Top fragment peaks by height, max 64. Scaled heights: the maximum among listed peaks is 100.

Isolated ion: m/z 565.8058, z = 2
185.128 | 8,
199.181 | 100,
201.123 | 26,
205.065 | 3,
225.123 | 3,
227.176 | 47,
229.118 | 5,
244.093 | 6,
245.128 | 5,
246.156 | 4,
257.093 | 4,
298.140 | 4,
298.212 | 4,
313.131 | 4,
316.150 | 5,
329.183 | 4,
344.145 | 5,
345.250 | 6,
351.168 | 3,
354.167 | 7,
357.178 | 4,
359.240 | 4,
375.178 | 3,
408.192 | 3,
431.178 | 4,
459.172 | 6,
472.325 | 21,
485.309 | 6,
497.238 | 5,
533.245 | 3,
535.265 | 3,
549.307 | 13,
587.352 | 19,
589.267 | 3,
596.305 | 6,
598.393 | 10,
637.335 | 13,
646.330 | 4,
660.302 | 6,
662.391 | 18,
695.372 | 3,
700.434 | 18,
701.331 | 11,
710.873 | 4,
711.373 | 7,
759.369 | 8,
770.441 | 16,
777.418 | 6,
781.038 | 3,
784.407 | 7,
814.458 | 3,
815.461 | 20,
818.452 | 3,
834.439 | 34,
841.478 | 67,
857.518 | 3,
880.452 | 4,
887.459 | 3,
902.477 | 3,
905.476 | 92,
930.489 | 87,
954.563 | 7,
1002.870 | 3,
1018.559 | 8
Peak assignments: 201.123 b2, 246.156 y2, 298.140 b3-H2O, 316.150 b3, 344.145 int(DDI), 359.240 y3, 431.178 b4, 459.172 int(DDID), 472.325 y4, 587.352 y5, 700.434 y6, 815.461 y7, 930.489 y8
Proposed peptides:
1. TVDDIDLLAR [0.99]
Modifications: none
Elemental formula: C48H83N13O18
Calculated monoisotopic mass: 1129.5979 Da
Precursor error: -0.8 ppm
Protein match: EntD/Gsp/HetI/Sfp family protein (CT2196, Q8KAG6)
Position in protein: 122-131
Protein's organism: Chlorobaculum tepidum
Measured neutral mass: 1129.597 Da
Probably mixed in: LLAGDIGM[+15.9949]VVK (2+, m/z 566.33): 227.176 b2, 298.212 b3, 345.250 y3, 549.307 y5, 662.391 y6, 777.418 y7, 834.439 y8, 905.476 y9, 1018.559 y10

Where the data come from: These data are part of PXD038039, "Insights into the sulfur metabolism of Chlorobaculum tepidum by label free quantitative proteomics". Sample: Chlorobaculum tepidum TLS. Sample details: material: whole cell lysate; time: 40 hours post incubation. The proteins were cleaved with trypsin. Fragmentation method: HCD.